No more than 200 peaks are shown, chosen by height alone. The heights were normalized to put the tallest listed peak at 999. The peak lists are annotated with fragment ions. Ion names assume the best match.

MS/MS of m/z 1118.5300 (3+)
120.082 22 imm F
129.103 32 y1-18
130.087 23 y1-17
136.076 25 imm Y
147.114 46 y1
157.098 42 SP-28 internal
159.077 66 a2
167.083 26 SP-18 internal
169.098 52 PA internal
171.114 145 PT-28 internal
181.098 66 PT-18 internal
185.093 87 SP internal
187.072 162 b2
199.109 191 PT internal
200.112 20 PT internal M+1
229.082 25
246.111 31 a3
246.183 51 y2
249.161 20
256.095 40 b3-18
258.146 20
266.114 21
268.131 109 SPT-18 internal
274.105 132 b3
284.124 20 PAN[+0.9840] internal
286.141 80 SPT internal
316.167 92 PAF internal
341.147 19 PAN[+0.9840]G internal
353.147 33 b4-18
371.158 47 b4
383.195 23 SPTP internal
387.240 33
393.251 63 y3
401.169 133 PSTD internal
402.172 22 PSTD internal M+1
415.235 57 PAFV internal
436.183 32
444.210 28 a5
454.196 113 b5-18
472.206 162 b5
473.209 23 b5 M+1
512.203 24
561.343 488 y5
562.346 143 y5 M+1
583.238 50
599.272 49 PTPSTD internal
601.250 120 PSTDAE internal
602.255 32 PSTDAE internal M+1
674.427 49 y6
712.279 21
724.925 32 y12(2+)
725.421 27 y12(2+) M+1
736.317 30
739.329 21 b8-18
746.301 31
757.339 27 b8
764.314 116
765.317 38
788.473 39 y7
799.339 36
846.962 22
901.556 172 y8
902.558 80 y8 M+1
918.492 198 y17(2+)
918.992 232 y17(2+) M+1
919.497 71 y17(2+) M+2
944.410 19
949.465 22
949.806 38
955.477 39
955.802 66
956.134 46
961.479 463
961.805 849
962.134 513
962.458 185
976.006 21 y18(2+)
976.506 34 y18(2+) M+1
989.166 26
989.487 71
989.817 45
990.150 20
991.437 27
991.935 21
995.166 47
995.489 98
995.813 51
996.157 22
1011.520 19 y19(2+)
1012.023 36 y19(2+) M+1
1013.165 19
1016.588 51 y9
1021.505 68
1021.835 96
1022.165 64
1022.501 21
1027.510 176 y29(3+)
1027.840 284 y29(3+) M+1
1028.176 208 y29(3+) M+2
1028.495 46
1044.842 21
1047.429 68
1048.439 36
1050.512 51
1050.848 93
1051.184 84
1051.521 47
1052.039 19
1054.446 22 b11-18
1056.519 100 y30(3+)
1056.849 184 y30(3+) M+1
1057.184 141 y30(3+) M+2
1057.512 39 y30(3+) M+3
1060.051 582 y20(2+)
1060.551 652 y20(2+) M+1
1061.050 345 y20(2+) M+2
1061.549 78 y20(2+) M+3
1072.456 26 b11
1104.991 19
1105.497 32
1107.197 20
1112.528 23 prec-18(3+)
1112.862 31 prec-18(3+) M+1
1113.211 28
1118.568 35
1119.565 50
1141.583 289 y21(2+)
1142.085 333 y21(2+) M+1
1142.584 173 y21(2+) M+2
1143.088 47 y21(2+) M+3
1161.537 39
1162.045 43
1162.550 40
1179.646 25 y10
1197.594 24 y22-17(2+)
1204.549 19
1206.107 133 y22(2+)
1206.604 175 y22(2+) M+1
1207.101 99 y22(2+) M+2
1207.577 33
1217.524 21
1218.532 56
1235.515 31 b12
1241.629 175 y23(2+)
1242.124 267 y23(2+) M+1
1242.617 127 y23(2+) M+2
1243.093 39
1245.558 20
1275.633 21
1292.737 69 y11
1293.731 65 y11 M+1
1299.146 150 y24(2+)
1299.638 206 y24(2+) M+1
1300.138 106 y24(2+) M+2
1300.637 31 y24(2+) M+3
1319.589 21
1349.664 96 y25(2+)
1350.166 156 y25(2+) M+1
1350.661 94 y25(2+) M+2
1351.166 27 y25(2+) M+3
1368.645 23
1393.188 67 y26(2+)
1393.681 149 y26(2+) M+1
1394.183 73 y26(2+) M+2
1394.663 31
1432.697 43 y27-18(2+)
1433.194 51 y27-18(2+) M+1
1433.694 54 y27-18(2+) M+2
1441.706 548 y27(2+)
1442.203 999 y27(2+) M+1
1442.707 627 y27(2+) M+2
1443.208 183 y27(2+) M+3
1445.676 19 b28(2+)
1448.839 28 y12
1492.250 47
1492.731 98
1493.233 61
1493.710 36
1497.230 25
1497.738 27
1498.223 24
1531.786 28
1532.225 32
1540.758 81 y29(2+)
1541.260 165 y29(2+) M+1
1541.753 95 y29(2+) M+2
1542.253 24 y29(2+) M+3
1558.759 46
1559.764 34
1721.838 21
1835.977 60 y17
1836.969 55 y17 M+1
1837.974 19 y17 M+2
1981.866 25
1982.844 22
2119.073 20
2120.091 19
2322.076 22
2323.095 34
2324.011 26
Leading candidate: DASPTPSTDAEYPAN[+0.9840]GSGADRIYDLNIPAFVK
Confidence: good
Calculated mass: 3352.5735 Da | Precursor error: -1.6 ppm | From protein: Cytoplasmic protein NCK2 (NCK2, O43639) | Position in protein: 88-119 | Neutral mass: 3352.568 Da | Residues the ladder does not order: D1-A2, G16-D20

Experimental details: The sample was sourced from Homo sapiens. The digestion used trypsin. Fragmented using HCD.